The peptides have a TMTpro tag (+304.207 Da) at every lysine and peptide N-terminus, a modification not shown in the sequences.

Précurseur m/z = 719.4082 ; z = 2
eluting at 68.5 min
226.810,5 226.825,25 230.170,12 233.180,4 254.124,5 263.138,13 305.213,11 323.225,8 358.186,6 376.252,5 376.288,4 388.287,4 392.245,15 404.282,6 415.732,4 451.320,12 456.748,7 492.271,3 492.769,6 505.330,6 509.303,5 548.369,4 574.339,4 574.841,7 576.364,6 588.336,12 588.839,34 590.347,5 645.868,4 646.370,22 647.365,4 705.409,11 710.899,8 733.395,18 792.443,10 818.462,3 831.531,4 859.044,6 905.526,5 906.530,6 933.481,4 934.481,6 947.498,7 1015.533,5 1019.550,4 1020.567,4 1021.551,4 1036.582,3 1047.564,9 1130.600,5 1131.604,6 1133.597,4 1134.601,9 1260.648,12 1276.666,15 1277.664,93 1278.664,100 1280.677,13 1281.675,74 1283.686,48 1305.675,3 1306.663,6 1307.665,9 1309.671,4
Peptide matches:
  SIAESLNRPF 90%
Formula: C58[13C]7H105N15[15N]2O19
Calculated mass: 1436.7948 Da
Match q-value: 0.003
Source protein: Lon protease (lon, Q6MH16)
Residues: 366-375
Termini: one end was not made by the enzyme
Order not shown by the fragments: P9-F10
Labelled peaks: y2 (263.138) | tag ion (305.213) | b1 (392.245) | b2 (505.330) | a3 (548.369) | b3 (576.364) | b8++ (588.336) | y5 (646.370) | b4 (705.409) | precursor-NH3++ (710.899) | y6 (733.395) | b5 (792.443) | b6 (905.526) | y8 (933.481) | b7 (1019.550)

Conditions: Protease used: trypsin. The data come from Orbitrap Fusion Lumos.